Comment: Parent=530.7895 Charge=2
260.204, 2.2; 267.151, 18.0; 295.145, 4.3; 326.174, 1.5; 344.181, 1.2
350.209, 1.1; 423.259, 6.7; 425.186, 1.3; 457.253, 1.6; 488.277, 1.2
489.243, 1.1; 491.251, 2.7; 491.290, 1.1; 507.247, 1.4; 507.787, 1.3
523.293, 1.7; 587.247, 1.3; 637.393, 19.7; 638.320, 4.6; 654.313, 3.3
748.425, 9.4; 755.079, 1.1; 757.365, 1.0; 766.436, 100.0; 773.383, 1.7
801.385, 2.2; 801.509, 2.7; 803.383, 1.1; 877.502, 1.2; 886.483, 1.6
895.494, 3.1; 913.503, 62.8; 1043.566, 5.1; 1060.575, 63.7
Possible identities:
- FFEK(hib)YLK, probability 90%
Modified residues: hydroxyisobutyrylation on K4 | Chemical formula: C54H77N9O13 | Precursor mass error: +0.3 ppm | Explained intensity: 93% | Bonds covered: 5 of 6 | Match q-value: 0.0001 | Protein: RNA transcription, translation and transport factor protein (RTRAF, Q9CQE8) | Protein positions: 59-65 | Organism: Mus musculus | Measured neutral mass: 1059.564 Da | Order not shown by the fragments: L6-K7
Assigned peaks:
  267.151 a2
  295.145 b2
  326.174 internal EK(hib)-18
  344.181 internal EK(hib)
  423.259 y3
  457.253 y6^2+
  491.251 internal FEK(hib)
  491.290 internal K(hib)YL
  507.247 internal EK(hib)Y
  637.393 y4
  638.320 b4
  654.313 internal FEK(hib)Y
  748.425 y5-18
  766.436 y5
  773.383 a5
  801.385 b5
  895.494 y6-18
  913.503 y6
  1060.575 parent

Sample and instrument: Material from Mus musculus was analysed. Protein cleavage by trypsin. Data acquired on timsTOF Pro. Peaks come from MaxQuant's processed lists, in which most multiply charged fragments are given as 1+.